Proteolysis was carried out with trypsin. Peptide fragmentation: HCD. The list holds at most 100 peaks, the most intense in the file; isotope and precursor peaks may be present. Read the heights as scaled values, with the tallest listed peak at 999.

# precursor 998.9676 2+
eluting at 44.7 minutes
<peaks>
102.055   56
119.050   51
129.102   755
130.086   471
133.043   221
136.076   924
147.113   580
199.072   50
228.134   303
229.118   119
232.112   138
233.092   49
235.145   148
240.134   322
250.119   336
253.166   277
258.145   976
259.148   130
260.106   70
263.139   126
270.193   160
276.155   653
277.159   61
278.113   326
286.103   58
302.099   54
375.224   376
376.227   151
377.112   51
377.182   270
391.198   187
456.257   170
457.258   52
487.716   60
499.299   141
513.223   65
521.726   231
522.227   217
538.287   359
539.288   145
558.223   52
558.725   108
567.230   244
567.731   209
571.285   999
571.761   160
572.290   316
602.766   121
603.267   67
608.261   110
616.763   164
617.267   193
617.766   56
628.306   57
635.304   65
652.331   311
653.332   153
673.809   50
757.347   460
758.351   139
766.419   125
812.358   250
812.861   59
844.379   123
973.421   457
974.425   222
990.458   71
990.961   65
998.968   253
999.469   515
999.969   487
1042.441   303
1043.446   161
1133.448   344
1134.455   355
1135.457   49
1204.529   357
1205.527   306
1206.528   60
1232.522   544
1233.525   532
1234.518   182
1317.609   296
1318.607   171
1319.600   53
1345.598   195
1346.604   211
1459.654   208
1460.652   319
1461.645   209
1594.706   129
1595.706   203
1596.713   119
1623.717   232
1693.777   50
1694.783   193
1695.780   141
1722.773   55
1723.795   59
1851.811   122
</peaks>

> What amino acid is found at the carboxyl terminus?
It is lysine (K).

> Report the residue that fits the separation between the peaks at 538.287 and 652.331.
The separation is 114.044, consistent with asparagine (N) at residue mass 114.043.

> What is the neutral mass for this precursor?
In daltons, 1995.921, from (m/z − 1.00728) × 2.

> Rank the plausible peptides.
  LRGEDGESEC(cam)VINYVEK: 99%

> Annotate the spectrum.
102.055 → E immonium
129.102 → y1-H2O
130.086 → y1-NH3
133.043 → C(cam) immonium
136.076 → Y immonium
147.113 → y1
228.134 → int. IN
229.118 → int. VE
232.112 → int. C(cam)V-CO
235.145 → int. YV-CO
250.119 → int. NY-CO
253.166 → b2-NH3
258.145 → y2-H2O
259.148 → y2-H2O iso1
260.106 → int. C(cam)V
263.139 → int. YV
270.193 → b2
276.155 → y2
277.159 → y2 iso1
278.113 → int. NY
302.099 → int. GED
375.224 → y3
376.227 → y3 iso1
377.112 → int. SEC(cam)
377.182 → int. NYV
391.198 → int. INY
456.257 → b4
457.258 → b4 iso1
538.287 → y4
539.288 → y4 iso1
558.223 → b10-H2O²⁺
567.230 → b10²⁺
567.731 → b10²⁺ iso1
571.285 → b5
572.290 → b5 iso1
616.763 → b11²⁺
617.267 → b11²⁺ iso1
617.766 → b11²⁺ iso2
628.306 → b6
635.304 → y5-NH3
652.331 → y5
653.332 → y5 iso1
757.347 → b7
758.351 → b7 iso1
844.379 → b8
973.421 → b9
974.425 → b9 iso1
990.458 → precursor-NH3²⁺
990.961 → precursor-NH3²⁺ iso1
998.968 → precursor²⁺
999.469 → precursor²⁺ iso1
999.969 → precursor²⁺ iso2
1133.448 → b10
1134.455 → b10 iso1
1135.457 → b10 iso2
1204.529 → a11
1205.527 → a11 iso1
1206.528 → a11 iso2
1232.522 → b11
1233.525 → b11 iso1
1234.518 → b11 iso2
1317.609 → a12
1318.607 → a12 iso1
1319.600 → a12 iso2
1345.598 → b12
1346.604 → b12 iso1
1459.654 → b13
1460.652 → b13 iso1
1461.645 → b13 iso2